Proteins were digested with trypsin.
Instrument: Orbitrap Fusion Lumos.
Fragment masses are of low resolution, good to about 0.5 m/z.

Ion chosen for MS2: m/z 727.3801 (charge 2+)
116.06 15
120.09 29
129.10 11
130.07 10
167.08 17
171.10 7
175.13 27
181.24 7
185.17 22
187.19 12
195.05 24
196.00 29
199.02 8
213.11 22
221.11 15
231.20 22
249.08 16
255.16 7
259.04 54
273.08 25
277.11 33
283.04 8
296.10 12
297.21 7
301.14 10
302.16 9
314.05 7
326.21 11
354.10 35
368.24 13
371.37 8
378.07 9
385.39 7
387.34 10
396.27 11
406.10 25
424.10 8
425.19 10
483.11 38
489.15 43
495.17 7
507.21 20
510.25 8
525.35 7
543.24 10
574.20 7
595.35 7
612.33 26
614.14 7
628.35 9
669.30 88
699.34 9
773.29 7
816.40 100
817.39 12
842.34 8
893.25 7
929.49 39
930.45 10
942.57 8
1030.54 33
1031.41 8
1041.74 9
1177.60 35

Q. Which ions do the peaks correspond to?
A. 175.13: y1 +R, 387.34: y3 +LV, 612.33: y5 +PQ, 669.30: y6 +G, 816.40: y7 +F, 929.49: y8 +L, 1030.54: y9 +T, 1177.60: y10 +F, 277.11: b2 +EM[Oxidation], 424.10: b3 +F, 842.34: b7, 595.35: y5-17, 259.04: b2-18, 406.10: b3-18, 507.21: b4-18, 249.08: a2, 120.09: immonium F, 817.39: y7 13C, 930.45: y8 13C, 1031.41: y9 13C

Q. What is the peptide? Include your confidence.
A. EM[Oxidation]FTLFGPQLVR, probability 99%

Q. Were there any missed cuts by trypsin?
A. No missed sites.